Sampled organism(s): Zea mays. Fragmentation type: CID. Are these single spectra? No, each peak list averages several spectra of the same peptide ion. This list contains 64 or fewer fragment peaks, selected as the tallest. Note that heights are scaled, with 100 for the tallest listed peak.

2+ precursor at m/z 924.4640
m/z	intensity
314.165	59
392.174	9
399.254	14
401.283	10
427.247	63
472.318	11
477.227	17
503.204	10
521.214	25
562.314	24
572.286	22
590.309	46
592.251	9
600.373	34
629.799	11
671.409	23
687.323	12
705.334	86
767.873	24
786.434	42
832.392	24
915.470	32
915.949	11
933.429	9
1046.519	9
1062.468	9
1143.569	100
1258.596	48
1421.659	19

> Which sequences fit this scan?
- AIELYDPMEN(deam)AGAALIR [99%]

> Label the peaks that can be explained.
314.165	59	b3
392.174	9	LYD internal
399.254	14	a4
401.283	10	y3
427.247	63	b4
472.318	11	y4
477.227	17	n/a
503.204	10	n/a
521.214	25	ELYD internal
562.314	24	a5
572.286	22	y11++
590.309	46	b5
592.251	9	n/a
600.373	34	y6
629.799	11	y12++
671.409	23	y7
687.323	12	b6-H2O
705.334	86	b6
767.873	24	y14++
786.434	42	y8
832.392	24	y15++
915.470	32	y9
915.949	11	prec-NH3++
933.429	9	b8
1046.519	9	y10
1062.468	9	b9
1143.569	100	y11
1258.596	48	y12
1421.659	19	y13

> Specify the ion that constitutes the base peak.
The ion y11 gives the peak at m/z 1143.569; it corresponds to the last 11 residues (PMENAGAALIR), charge 1+.

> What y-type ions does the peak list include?
y3, y4, y6, y7, y8, y9, y10, y11, y12, y13, y14 and y15.